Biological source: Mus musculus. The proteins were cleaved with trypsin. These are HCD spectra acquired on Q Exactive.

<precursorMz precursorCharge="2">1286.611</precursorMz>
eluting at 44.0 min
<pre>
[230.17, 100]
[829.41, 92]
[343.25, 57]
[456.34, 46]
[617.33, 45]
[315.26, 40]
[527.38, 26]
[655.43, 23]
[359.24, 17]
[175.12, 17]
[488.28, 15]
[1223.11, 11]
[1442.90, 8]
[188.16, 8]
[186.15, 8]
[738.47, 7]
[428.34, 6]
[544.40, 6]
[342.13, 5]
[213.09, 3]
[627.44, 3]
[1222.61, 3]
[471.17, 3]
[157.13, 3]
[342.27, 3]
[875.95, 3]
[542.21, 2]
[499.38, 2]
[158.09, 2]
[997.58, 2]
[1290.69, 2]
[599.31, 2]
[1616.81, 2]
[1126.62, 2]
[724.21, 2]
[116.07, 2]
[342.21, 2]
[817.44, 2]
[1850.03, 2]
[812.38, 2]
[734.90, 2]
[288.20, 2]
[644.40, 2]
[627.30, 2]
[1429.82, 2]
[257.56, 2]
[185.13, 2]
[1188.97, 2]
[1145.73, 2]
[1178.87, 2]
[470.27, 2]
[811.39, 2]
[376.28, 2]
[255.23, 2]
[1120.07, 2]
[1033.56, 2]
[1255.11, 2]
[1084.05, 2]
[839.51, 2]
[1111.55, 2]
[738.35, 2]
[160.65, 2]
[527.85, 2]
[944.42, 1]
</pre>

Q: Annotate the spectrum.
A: 157.13 = internal-LA-CO; 158.09 = y1-NH3; 175.12 = y1; 185.13 = internal-LA; 213.09 = internal-DP; 230.17 = tag ion; 288.20 = y2; 315.26 = a1; 342.13 = internal-PDE; 342.21 = y3-NH3; 343.25 = b1; 359.24 = y3; 428.34 = a2; 456.34 = b2; 470.27 = y4-H2O; 471.17 = internal-PDEE; 488.28 = y4; 499.38 = a3; 527.38 = b3; 542.21 = internal-PDEEA; 599.31 = y5-H2O; 617.33 = y5; 627.44 = a4; 655.43 = b4; 738.47 = b5-CH4SO; 811.39 = y7-H2O; 812.38 = y7-NH3; 829.41 = y7; 1126.62 = b9-CH4SO

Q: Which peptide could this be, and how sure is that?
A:
* (+229.16)-ILAQM(+15.99)TGTEYM(+15.99)QDPDEEALR (prob. 99%)

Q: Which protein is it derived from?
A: LIM domain-binding protein 3 (Ldb3, Q9JKS4), residues 274 to 293.